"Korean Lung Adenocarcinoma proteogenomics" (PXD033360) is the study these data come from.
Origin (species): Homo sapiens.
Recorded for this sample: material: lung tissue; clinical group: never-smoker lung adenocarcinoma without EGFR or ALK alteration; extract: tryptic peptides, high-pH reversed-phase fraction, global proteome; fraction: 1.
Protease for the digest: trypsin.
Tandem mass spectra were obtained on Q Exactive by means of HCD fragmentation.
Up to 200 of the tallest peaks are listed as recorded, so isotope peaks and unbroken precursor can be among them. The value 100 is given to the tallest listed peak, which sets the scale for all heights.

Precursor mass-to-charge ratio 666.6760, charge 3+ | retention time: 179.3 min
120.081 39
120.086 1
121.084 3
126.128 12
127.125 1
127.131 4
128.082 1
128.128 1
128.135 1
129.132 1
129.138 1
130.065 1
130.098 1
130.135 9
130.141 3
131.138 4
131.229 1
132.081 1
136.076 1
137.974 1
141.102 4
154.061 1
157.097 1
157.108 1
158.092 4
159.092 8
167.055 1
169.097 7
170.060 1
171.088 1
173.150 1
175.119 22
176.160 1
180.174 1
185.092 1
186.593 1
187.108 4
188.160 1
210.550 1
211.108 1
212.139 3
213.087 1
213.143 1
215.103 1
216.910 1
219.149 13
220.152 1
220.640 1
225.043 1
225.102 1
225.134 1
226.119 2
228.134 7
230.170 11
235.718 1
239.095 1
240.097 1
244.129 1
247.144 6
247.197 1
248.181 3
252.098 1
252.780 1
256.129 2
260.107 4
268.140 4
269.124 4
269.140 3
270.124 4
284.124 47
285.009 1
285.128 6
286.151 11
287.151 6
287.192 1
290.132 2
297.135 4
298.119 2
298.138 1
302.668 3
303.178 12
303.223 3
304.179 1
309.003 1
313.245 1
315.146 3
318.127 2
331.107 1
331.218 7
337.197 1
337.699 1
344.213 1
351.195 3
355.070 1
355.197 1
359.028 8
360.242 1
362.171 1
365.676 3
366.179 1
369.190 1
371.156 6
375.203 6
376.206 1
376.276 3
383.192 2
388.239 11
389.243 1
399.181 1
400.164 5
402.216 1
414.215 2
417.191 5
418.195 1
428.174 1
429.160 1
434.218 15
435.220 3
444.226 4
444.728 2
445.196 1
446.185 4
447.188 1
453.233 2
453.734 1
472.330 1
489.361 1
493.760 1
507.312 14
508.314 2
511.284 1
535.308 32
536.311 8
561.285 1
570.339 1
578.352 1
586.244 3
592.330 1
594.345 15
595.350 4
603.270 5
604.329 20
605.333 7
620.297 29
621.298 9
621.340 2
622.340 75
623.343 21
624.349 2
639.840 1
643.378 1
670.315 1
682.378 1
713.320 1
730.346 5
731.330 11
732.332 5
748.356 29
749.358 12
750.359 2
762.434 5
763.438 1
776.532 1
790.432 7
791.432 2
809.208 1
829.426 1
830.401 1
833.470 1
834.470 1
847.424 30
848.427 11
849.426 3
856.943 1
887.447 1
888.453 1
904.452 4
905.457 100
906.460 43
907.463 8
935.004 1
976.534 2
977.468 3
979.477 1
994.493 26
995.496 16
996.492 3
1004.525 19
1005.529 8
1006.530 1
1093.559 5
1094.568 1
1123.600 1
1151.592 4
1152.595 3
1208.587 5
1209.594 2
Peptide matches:
#1 [TMT6plex]-TGFSPADVFVQWMQR (confident, 99%)
Bonds covered: 13 of 14 | Observed mass: 1997.006 Da
Assignments: {"175.119": "y1 +R", "303.178": "y2 +Q", "434.218": "y3 +M", "620.297": "y4 +W", "748.356": "y5 +Q", "847.424": "y6 +V", "994.493": "y7 +F", "1093.559": "y8 +V", "1208.587": "y9 +D", "331.218": "b1 +[TMT6plex]-T", "388.239": "b2 +G", "535.308": "b3 +F", "622.340": "b4 +S", "790.432": "b6 +PA", "905.457": "b7 +D", "1004.525": "b8 +V", "1151.592": "b9 +F", "157.108": "y1-H2O", "158.092": "y1-NH3", "286.151": "y2-NH3", "417.191": "y3-NH3", "603.270": "y4-NH3", "731.330": "y5-NH3", "830.401": "y6-NH3", "977.468": "y7-NH3", "604.329": "b4-H2O", "887.447": "b7-H2O", "303.223": "a1", "360.242": "a2", "507.312": "a3", "594.345": "a4", "762.434": "a6", "976.534": "a8", "1123.600": "a9", "141.102": "internal-PA-CO", "157.097": "internal-SP-CO", "169.097": "internal-PA", "185.092": "internal-SP", "187.108": "internal-DV-CO", "215.103": "internal-DV", "219.149": "internal-VF-CO", "228.134": "internal-VQ", "247.144": "internal-VF", "256.129": "internal-SPA", "260.107": "internal-MQ", "284.124": "internal-PAD", "287.151": "internal-QW-CO", "290.132": "internal-WM-CO", "315.146": "internal-QW", "318.127": "internal-WM", "362.171": "internal-DVF", "371.156": "internal-SPAD", "375.203": "internal-FVQ", "383.192": "internal-PADV", "414.215": "internal-VQW", "446.185": "internal-QWM", "561.285": "internal-FVQW", "120.081": "F immonium", "159.092": "W immonium", "230.170": "tag ion", "126.128": "reporter", "127.125": "reporter", "127.131": "reporter", "128.128": "reporter", "128.135": "reporter", "129.132": "reporter", "129.138": "reporter", "130.135": "reporter", "130.141": "reporter", "131.138": "reporter", "121.084": "F immonium 13C", "220.152": "internal-VF-CO 13C", "285.128": "internal-PAD 13C", "304.179": "y2 13C", "376.206": "internal-FVQ 13C", "389.243": "b2 13C", "418.195": "y3-NH3 13C", "435.220": "y3 13C", "447.188": "internal-QWM 13C", "508.314": "a3 13C", "536.311": "b3 13C", "595.350": "a4 13C", "605.333": "b4-H2O 13C", "621.298": "y4 13C", "623.343": "b4 13C", "624.349": "b4 13C2", "732.332": "y5-NH3 13C", "749.358": "y5 13C", "750.359": "y5 13C2", "763.438": "a6 13C", "791.432": "b6 13C", "848.427": "y6 13C", "849.426": "y6 13C2", "888.453": "b7-H2O 13C", "906.460": "b7 13C", "907.463": "b7 13C2", "995.496": "y7 13C", "996.492": "y7 13C2", "1005.529": "b8 13C", "1006.530": "b8 13C2", "1094.568": "y8 13C", "1152.595": "b9 13C", "1209.594": "y9 13C"}